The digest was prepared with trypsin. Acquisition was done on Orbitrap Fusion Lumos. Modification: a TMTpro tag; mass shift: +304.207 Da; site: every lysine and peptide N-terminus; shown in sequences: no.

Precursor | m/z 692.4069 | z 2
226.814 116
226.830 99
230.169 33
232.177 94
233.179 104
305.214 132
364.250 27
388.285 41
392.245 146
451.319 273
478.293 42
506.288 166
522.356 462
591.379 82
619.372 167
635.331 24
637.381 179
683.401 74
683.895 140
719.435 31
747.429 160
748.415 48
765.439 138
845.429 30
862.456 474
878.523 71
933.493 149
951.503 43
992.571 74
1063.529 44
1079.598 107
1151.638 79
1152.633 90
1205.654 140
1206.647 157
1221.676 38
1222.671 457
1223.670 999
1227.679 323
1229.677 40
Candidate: SNLQDAK (prob. 99%)
Chemical formula: C47[13C]14H104N12[15N]4O19
Precursor mass error: -1.6 ppm
Share of listed intensity explained: 50%
Order not fixed by the main ion series: none
Explained peaks: y1+ +K 451.319 | y2+ +A 522.356 | y3+ +D 637.381 | y4+ +Q 765.439 | y5+ +L 878.523 | y6+ +N 992.571 | b1+ +S 392.245 | b2+ +N 506.288 | b3+ +L 619.372 | b4+ +Q 747.429 | b5+ +D 862.456 | b6+ +A 933.493 | y4-NH3+ 748.415 | b5-NH3+ 845.429 | a1+ 364.250 | a2+ 478.293 | a3+ 591.379 | a4+ 719.435 | precursor-H2O++ 683.401 | precursor-NH3++ 683.895 | cleaved tag 305.214